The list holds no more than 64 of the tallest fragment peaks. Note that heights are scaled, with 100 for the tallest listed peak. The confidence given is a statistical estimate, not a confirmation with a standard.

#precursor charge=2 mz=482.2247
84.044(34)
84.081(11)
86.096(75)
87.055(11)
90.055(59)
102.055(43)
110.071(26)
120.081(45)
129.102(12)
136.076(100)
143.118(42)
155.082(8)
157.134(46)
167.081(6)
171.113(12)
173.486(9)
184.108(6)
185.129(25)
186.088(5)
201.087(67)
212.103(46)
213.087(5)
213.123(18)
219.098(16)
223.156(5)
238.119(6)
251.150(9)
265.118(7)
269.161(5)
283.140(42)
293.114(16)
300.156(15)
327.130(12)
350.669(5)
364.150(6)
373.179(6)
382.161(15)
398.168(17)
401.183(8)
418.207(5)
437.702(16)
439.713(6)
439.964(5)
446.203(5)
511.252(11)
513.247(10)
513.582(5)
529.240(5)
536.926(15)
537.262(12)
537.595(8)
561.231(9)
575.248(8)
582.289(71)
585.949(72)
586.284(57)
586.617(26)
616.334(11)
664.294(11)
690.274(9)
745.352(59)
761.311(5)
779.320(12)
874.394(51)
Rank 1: ALDPNAYEA, probability 99%
Mods: none | Elemental formula: C42H62N10O16 | Monoisotopic mass: 962.4345 Da | Error: +0.3 ppm | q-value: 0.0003 | Protein match: DNA ligase 3 (LIG3, P49916) | Location: 432-440 | Taxon: Homo sapiens | Order taken from the database: A1-L2, P4-N5
Ion assignments: 136.076 is Imm-Y, 86.096 is Imm-L/I, 582.289 is b(6), 201.087 is y(2)-18, 745.352 is b(7), 90.055 is y(1), 874.394 is b(8), 157.134 is a(2), 212.103 is PN internal, 102.055 is Imm-E, 283.140 is PNA internal, 84.044 is Imm-E-18, 185.129 is b(2), 398.168 is DPNA internal, 293.114 is YE internal, 219.098 is y(2), 300.156 is b(3), 382.161 is y(3), 779.320 is y(7), 327.130 is DPN internal, 511.252 is b(5), 87.055 is Imm-N, 664.294 is y(6), 575.248 is PNAYE internal, 265.118 is YE-28 internal, 184.108 is PN-28 internal, 364.150 is y(3)-18, 761.311 is y(7)-18, 186.088 is NA internal, 446.203 is PNAY internal, 213.087 is DP internal

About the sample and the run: Origin (species): Homo sapiens. The sample: run type: fraction series; strain: SK-N-MC expressing HLA-A*02:01; material: cells; health: Ewing sarcoma; treatment: interferon gamma; dose: 100 IU/mL; time: 24 h; extract: HLA class I peptides (bb7.2 immunoprecipitation); fraction: 2. The peptides under study were measured in the absence of a protease digestion step. The instrument was Orbitrap Fusion, and the fragmentation method was HCD.